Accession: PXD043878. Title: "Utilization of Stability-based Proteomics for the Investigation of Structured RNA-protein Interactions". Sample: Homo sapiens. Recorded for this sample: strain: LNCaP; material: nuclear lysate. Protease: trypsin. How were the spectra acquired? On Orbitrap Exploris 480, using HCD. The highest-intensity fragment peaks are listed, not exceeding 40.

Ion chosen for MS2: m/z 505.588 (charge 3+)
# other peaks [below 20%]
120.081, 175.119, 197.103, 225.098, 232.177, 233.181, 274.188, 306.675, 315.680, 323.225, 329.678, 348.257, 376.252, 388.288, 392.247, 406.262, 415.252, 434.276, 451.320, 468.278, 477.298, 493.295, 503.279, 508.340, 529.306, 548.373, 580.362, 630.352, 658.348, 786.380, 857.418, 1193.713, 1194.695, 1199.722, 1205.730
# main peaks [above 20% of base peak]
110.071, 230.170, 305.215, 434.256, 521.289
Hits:
  (+304.21)-ESHAGC(+45.99)EK(+304.21) 0.99
Elemental formula: C50[13C]14H105N13[15N]4O20S2
Intensity explained: 61%
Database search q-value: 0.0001
Protein: Albumin (ALB, P02769)
Position in protein: 81-88
Taxon: Bos taurus
Order not shown by the fragments: G5-C6
Annotation: 110.071 [Imm-H]; 434.256 [b1]; 521.289 [b2]; 305.215 [tag ion]; 451.320 [y1]; 406.262 [a1]; 329.678 [b3^2]; 786.380 [y4]; 493.295 [a2]; 503.279 [b2-18]; 580.362 [y2]; 857.418 [y5]; 197.103 [int. SH-28]; 630.352 [a3]; 658.348 [b3]; 225.098 [int. SH]